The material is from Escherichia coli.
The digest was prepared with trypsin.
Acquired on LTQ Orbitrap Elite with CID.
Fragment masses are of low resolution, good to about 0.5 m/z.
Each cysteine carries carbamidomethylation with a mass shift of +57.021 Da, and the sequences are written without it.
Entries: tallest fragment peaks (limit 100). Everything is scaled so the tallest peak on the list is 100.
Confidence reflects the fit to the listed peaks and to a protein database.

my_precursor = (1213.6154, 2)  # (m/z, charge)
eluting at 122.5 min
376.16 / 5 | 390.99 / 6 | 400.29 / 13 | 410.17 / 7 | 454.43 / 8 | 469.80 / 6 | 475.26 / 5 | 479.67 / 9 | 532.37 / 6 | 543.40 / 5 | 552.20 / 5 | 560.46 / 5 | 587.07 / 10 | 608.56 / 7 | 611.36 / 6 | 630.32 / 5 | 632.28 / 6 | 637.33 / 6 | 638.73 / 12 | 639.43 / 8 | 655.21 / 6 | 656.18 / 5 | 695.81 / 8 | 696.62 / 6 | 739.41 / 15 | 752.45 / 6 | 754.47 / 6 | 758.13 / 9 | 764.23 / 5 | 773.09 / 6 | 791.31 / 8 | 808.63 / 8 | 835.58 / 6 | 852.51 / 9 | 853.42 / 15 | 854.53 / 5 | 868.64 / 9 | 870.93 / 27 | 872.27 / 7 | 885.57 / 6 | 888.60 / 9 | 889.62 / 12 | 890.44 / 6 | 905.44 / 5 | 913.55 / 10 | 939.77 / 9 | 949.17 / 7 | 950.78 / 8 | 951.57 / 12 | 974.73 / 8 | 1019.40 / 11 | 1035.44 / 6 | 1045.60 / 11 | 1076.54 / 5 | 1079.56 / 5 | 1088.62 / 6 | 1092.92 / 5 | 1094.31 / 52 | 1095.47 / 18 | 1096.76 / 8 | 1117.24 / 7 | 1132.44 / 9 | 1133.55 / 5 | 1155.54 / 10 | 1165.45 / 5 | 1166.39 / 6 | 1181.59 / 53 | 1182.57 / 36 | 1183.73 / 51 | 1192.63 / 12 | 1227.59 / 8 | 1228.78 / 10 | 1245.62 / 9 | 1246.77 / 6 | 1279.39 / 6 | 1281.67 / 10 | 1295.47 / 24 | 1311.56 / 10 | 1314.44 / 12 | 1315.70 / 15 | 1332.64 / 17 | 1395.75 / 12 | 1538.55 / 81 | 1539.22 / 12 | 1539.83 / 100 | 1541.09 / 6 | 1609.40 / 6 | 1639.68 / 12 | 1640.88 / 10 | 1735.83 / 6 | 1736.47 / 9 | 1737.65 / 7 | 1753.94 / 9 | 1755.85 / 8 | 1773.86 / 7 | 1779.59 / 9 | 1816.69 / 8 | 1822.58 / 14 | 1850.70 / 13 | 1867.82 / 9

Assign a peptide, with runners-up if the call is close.
* LASSSLNNTPFLSPEETYQLSK: confident

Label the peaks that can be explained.
| m/z | ion |
|---|---|
| 475.26 | y4 |
| 655.21 | b7-H2O |
| 739.41 | y6 |
| 868.64 | y7 or y15-H2O(2+) |
| 888.60 | b9 |
| 1076.54 | y9-H2O |
| 1094.31 | y9 |
| 1095.47 | y9 M+1 |
| 1132.44 | b11 |
| 1133.55 | b11 M+1 |
| 1181.59 | y10 |
| 1182.57 | y10 M+1 |
| 1227.59 | b12-H2O |
| 1245.62 | b12 |
| 1246.77 | b12 M+1 |
| 1315.70 | b13-NH3 |
| 1332.64 | b13 |
| 1538.55 | y13 |
| 1639.68 | y14 |
| 1640.88 | y14 M+1 |
| 1735.83 | y15-H2O |
| 1753.94 | y15 |
| 1867.82 | y16 |

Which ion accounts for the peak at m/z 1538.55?
The peak at m/z 1538.55 is y13: the last 13 residues (PFLSPEETYQLSK), charge 1+.

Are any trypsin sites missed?
Zero missed sites.

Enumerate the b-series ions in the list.
b9, b11, b12 and b13.

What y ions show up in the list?
y4, y6, y9, y10, y13, y14, y15 and y16.